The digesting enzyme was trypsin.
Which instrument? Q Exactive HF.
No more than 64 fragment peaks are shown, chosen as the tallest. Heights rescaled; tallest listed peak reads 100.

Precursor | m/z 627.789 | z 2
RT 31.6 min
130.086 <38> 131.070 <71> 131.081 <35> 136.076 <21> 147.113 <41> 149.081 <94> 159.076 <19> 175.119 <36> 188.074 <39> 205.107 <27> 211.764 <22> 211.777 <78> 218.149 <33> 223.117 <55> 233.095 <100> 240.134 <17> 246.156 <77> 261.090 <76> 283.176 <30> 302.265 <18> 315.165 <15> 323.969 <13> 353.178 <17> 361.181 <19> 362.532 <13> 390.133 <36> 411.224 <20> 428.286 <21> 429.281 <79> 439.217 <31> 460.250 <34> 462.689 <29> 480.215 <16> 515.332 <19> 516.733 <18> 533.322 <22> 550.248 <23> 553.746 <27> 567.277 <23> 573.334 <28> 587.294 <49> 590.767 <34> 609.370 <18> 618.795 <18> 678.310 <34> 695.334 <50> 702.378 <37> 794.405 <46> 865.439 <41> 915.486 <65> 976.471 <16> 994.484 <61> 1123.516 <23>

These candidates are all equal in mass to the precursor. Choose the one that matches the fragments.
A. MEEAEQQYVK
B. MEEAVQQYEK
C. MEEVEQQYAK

MEEAVQQYEK, choice B.

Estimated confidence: 0.99
Peak assignments: 147.113 is y1, 439.217 is y3, 567.277 is y4, 695.334 is y5, 794.405 is y6, 865.439 is y7, 994.484 is y8, 1123.516 is y9, 261.090 is b2, 390.133 is b3, 130.086 is y1-NH3, 550.248 is y4-NH3, 678.310 is y5-NH3, 976.471 is y8-H2O, 233.095 is a2, 136.076 is imm. Y